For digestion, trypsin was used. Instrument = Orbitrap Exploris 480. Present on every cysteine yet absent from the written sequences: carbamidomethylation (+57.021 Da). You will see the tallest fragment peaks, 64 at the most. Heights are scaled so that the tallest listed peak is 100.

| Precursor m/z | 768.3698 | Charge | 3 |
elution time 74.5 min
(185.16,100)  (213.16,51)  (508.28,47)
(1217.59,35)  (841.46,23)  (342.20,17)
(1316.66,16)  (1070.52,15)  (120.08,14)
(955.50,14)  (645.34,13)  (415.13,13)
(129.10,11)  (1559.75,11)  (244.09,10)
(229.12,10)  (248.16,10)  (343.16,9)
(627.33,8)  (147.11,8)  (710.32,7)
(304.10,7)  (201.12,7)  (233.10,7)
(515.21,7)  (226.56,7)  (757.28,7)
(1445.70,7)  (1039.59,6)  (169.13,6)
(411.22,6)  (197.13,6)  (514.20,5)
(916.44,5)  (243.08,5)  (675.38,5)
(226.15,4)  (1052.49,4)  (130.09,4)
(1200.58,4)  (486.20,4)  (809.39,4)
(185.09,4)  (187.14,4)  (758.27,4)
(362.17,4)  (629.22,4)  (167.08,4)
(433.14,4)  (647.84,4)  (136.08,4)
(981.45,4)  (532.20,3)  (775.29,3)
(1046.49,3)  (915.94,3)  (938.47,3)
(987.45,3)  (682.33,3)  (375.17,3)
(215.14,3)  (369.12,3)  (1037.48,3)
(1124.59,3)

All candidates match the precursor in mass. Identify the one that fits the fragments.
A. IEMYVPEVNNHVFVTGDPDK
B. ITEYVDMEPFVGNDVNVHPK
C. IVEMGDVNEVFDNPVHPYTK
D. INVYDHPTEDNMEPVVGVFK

Candidate C. A count of matched b and y ions gives 1 for A, 2 for B, 17 for C and 3 for D.

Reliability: 99%
Ions assigned: 185.16 (a2); 213.16 (b2); 508.28 (y4); 1217.59 (y10); 841.46 (y7); 342.20 (b3); 1316.66 (y11); 1070.52 (y9); 120.08 (immonium F); 955.50 (y8); 645.34 (y5); 129.10 (y1-18); 1559.75 (y13); 244.09 (NE internal); 229.12 (VE internal); 248.16 (y2); 343.16 (VNE internal); 627.33 (y5-18); 147.11 (y1); 304.10 (MGD internal); 201.12 (VE-28 internal); 1445.70 (y12); 169.13 (PV-28 internal); 411.22 (y3); 197.13 (PV internal); 916.44 (y16^2 iso1); 130.09 (y1-17); 1200.58 (y10-17); 362.17 (VFD internal); 433.14 (EMGD internal); 136.08 (immonium Y); 981.45 (y17^2); 915.94 (y16^2); 938.47 (y8-17); 987.45 (b9)